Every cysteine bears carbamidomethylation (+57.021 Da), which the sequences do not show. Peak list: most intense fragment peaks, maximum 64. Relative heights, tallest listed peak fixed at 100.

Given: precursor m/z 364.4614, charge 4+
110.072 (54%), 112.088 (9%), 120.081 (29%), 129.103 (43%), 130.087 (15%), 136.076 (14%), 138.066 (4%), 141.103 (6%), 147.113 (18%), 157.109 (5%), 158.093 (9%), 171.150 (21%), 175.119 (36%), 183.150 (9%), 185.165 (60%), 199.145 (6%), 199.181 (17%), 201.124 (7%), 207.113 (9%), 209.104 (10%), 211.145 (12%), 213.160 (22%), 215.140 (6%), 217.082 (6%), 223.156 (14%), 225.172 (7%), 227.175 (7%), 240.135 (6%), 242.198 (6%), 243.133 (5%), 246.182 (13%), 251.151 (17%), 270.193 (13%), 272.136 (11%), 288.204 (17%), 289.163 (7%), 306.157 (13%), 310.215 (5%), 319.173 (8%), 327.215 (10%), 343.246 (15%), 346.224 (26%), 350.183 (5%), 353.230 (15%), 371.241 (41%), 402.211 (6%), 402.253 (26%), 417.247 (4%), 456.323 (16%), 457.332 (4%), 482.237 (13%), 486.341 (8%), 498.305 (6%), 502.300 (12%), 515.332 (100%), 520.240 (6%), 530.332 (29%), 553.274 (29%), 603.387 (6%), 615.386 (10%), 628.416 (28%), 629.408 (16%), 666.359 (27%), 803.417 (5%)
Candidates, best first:
- RLTIPAHLAYGSR: 99%
Modified residues: none | Formula: C65H107N21O17 | Cleavages seen: 8 of 12 | Taxon: Neurospora crassa | Precursor neutral mass: 1453.816 Da | Stretches of unproven order: R1-L2, I4-A6, G11-S12
Fragment annotation: y1 +R = 175.12; y3 +GS = 319.17; y4 +Y = 482.24; y5 +A = 553.27; y6 +L = 666.36; y7 +H = 803.42; y7^2 = 402.21; b2 +RL = 270.19; b3 +T = 371.24; y1-H2O = 157.11; y1-NH3 = 158.09; b3-H2O = 353.23; a2 = 242.20; a3 = 343.25; int PAH = 306.16; imm(H) = 110.07; imm(R-NH3) = 112.09; imm(Y) = 136.08

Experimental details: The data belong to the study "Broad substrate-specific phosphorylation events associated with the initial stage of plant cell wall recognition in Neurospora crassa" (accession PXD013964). Sample organism: Neurospora crassa. Experimental condition: strain: FGSC 2489; genotype: wild type; medium: Vogel's salts, pre-grown on 2% sucrose; treatment: cellobiose; dose: 0.5%; time: 2 minute. enzyme=trypsin. The data come from Q Exactive.